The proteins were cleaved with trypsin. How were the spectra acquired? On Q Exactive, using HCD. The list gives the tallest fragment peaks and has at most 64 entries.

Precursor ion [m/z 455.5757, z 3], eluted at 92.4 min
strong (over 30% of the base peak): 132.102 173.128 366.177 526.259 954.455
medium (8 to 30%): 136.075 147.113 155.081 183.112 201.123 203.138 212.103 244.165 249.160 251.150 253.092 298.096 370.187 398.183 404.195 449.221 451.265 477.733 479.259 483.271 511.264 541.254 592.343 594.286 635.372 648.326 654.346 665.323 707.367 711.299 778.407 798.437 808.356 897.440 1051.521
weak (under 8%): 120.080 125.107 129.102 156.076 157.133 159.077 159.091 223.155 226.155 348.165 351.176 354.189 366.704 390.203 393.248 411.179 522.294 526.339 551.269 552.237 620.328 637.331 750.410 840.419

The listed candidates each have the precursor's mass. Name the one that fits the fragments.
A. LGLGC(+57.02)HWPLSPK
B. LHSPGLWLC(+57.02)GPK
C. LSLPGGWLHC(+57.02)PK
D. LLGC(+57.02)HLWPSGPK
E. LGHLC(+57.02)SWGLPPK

LSLPGGWLHC(+57.02)PK, choice C.

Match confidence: high, 99%
Fragment ions: y1 147.113, y2 244.165, y3 404.195, y4 541.254, y6 840.419, y7 897.440, y7²⁺ 449.221, y8 954.455, y8²⁺ 477.733, y9 1051.521, y9²⁺ 526.259, y9³⁺ 351.176, b2 201.123, y1-H2O 129.102, y2-H2O 226.155, b2-H2O 183.112, b4-H2O 393.248, a2 173.128, int(PGG) 212.103, int(PGGW) 398.183, int(LHC(+57.02)) 411.179, int(PGGWL) 511.264, int(PGGWLH) 648.326, imm(W) 159.091